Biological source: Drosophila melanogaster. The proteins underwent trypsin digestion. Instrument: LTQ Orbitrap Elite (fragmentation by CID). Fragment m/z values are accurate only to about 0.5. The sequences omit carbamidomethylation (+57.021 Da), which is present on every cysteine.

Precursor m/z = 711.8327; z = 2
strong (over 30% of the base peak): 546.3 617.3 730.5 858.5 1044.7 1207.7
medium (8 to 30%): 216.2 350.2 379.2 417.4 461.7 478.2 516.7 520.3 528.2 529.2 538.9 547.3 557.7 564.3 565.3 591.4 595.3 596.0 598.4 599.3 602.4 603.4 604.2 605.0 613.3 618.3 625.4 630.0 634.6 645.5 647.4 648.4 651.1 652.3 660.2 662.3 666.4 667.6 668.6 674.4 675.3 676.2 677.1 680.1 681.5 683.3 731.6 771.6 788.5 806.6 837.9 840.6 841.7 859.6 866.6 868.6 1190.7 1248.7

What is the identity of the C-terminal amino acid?
R, arginine.

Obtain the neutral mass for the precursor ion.
1421.651 Da = 2 × (m/z − 1.00728).

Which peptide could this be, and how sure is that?
MASTSSSQPEKNR (fairly high)

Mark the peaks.
  858.5 y7
  546.3 y4
  417.4 y3
  547.3 y4 iso1
  565.3 b6
  859.6 y7 iso1
  652.3 b7
  478.2 b5
  1248.7 b12

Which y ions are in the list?
y3, y4 and y7.

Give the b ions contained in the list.
b5, b6, b7 and b12.

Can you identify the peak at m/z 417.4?
At m/z 417.4: y3, corresponding to the last 3 residues (KNR), charge 1+.